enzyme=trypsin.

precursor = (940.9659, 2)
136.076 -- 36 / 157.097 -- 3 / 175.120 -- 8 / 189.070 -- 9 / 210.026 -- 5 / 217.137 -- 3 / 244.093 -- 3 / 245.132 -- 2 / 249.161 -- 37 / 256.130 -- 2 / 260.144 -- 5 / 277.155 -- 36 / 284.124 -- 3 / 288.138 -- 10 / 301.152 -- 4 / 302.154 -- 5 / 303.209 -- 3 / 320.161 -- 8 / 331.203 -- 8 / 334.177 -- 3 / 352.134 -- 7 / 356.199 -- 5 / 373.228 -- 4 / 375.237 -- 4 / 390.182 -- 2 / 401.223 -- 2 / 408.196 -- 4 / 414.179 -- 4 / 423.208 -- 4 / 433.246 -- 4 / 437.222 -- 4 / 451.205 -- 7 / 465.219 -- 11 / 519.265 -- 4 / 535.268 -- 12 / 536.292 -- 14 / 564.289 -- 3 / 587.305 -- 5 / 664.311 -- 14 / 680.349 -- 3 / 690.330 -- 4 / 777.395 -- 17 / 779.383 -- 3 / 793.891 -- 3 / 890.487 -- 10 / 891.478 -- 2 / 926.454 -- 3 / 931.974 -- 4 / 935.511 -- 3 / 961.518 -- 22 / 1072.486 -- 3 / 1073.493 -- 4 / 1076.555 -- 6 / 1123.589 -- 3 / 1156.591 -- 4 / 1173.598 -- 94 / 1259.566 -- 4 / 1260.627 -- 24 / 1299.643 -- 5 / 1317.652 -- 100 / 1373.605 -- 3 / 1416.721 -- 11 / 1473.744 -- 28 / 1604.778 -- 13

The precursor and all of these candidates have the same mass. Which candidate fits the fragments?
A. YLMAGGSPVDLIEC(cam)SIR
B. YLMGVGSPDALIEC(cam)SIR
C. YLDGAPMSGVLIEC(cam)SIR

Answer: B

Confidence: 99%
Fragment assignments:
136.076	immonium Y
157.097	int GV
175.120	y1
189.070	int MG
217.137	int LM-CO
245.132	int LM
249.161	a2
277.155	b2
284.124	int PDA
288.138	int MGV
301.152	int GVGS
302.154	int LMG
375.237	y3
401.223	int LMGV
408.196	b3
437.222	a4
465.219	b4
535.268	y4
536.292	a5
564.289	b5
587.305	y10++
664.311	y5
690.330	b7-H2O
777.395	y6
793.891	y15-H2O++
890.487	y7
961.518	y8
1076.555	y9
1173.598	y10
1260.627	y11
1299.643	y12-H2O
1317.652	y12
1416.721	y13
1473.744	y14
1604.778	y15